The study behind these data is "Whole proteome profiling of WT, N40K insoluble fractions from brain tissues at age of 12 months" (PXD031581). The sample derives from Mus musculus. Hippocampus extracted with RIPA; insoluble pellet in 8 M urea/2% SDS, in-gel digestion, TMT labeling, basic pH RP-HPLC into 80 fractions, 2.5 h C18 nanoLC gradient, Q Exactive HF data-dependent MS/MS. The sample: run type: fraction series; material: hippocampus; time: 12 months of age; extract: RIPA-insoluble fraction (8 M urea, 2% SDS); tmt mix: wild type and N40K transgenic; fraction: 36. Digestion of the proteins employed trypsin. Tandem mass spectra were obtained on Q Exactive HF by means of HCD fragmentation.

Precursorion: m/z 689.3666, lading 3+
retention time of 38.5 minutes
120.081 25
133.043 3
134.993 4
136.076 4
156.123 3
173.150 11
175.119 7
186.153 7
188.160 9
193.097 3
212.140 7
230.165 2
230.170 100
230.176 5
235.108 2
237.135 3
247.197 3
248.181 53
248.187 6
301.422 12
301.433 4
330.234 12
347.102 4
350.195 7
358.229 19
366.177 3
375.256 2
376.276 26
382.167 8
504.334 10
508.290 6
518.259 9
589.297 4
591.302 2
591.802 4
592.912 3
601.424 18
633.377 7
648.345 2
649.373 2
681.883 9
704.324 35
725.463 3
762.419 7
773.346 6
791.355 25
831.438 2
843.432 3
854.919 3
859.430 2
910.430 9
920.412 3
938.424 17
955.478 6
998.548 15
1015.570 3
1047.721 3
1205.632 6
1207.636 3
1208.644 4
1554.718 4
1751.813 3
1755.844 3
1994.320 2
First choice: (tmt)-QC(cam)ADSFIPREEQK(tmt) [confident, 99%]
Formula: C83[13C]8H146N22[15N]2O28S
Theoretical neutral mass: 2065.0668 Da
Share of listed intensity explained: 59%
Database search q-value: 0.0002
Organism: Mus musculus
Assignments: 120.081 -> imm F; 133.043 -> imm C(cam); 230.170 -> cleaved tag; 235.108 -> int. SF; 330.234 -> a1; 347.102 -> int. C(cam)AD; 358.229 -> b1; 376.276 -> y1; 504.334 -> y2; 508.290 -> y6++; 518.259 -> b2; 589.297 -> b3; 633.377 -> y3; 681.883 -> y9++; 704.324 -> b4; 762.419 -> y4; 773.346 -> b5-H2O; 791.355 -> b5; 910.430 -> a6; 920.412 -> b6-H2O; 938.424 -> b6; 998.548 -> y6-NH3; 1015.570 -> y6